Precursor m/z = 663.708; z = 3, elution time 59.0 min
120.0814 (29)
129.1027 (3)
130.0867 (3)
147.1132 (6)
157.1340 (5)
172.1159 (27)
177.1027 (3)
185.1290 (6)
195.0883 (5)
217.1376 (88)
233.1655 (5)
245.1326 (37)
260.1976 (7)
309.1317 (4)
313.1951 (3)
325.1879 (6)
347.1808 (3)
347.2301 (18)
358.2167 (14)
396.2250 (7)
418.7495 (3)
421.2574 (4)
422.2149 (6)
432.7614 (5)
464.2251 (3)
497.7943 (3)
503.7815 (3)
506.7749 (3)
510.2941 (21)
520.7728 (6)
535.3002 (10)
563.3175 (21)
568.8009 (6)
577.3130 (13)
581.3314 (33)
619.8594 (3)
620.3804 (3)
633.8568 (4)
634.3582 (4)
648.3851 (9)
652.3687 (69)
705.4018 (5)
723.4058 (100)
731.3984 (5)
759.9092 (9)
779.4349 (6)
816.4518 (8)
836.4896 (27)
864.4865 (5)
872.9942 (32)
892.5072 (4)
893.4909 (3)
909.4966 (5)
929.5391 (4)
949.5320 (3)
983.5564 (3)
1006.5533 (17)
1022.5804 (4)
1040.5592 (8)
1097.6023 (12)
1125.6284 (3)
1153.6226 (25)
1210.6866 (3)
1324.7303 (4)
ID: MILLGHNLGGFLAAAYSLK
Estimated confidence: 0.99
PTMs: none; Elemental formula: C93H149N23O23S; Monoisotopic mass: 1988.0917 Da; Explained intensity: 85%; Bond coverage: 18 of 18; Source protein: 1-acylglycerol-3-phosphate O-acyltransferase ABHD5 (ABHD5, Q8WTS1); Residues: 147-165; Measured neutral mass: 1988.102 Da; Order taken from the database: none
Peak annotations:
* 723.41 = y7
* 217.14 = a2
* 652.37 = y6
* 245.13 = b2
* 581.33 = y5
* 872.99 = y17++
* 120.08 = imm(F)
* 836.49 = y8
* 1153.62 = b11
* 510.29 = y4
* 563.32 = y5-H2O
* 347.23 = y3
* 1006.55 = b10
* 358.22 = b3
* 577.31 = b11++
* 1097.60 = y11
* 759.91 = y15++
* 816.45 = y16++
* 260.20 = y2
* 422.21 = internal LGHN
* 185.13 = internal LA
* 147.11 = y1
* 568.80 = b11-NH3++
* 157.13 = internal LA-CO
* 864.49 = y17-NH3++
* 705.40 = y7-H2O
* 195.09 = internal GH
* 731.40 = y14++
* 892.51 = b8
* 634.36 = y6-H2O
* 309.13 = internal GHN
* 421.26 = internal LLGH
* 1324.73 = y13
* 929.54 = y18++
* 633.86 = b12++
* 129.10 = y1-H2O
* 949.53 = b9
* 1210.69 = y12
* 418.75 = y8++
* 503.78 = b10++
* 130.09 = y1-NH3
* 1125.63 = a11
* 983.56 = y9

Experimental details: The analysed material came from Homo sapiens. Peptides were produced with trypsin as the protease. Which fragmentation method? HCD.